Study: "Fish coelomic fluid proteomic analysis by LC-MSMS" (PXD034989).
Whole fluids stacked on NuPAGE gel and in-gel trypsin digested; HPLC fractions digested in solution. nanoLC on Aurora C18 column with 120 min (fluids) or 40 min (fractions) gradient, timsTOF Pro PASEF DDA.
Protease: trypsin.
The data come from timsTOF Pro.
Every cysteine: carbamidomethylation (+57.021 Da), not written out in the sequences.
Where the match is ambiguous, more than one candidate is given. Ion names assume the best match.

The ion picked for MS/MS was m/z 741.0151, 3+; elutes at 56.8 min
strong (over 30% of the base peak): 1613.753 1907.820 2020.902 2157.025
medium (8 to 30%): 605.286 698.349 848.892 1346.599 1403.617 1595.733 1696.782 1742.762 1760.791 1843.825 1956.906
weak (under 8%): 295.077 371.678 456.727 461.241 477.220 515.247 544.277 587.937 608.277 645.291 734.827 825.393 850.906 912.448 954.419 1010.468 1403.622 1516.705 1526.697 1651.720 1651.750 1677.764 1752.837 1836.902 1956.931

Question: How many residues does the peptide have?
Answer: 20 residues in total.

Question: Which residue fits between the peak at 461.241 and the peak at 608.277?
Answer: Spacing 147.036 -> methionine (M) with oxidation, residue mass 147.035.

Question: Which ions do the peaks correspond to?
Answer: 605.286 is y5; 371.678 is y6 2+ +H; 912.448 is y8 +GL; 456.727 is y8 2+; 645.291 is y11 2+ +FDD; 1346.599 is y12 +G; 1403.617 is y13 +G; 1516.705 is y14 +I; 1613.753 is y15 +P; 1760.791 is y16 +M[Oxidation]; 1907.820 is y17 +M[Oxidation]; 954.419 is y17 2+; 2020.902 is y18 +I; 461.241 is b4; 608.277 is b5 +M[Oxidation]; 1010.468 is y9-NH3; 1595.733 is y15-H2O; 1696.782 is y16-CH4SO; 1742.762 is y16-H2O; 1843.825 is y17-CH4SO; 1956.906 is y18-CH4SO; 544.277 is b5-CH4SO; 295.077 is int. M[Oxidation]M[Oxidation]

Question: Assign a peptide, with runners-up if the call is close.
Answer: SIIM[Oxidation]M[Oxidation]PIGGFDDGLHSQNEK
Estimated probability: 99%

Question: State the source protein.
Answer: Peptidase M20 dimerisation domain-containing protein (LOC110511684, A0A8C7TPS2, Oncorhynchus mykiss), residues 453 to 472; it is shared, with other genes numbering 8.

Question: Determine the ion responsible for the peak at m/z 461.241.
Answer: Ion b4 is the peak at m/z 461.241: the first 4 residues (SIIM), charge 1+.

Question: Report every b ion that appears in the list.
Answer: b4 and b5.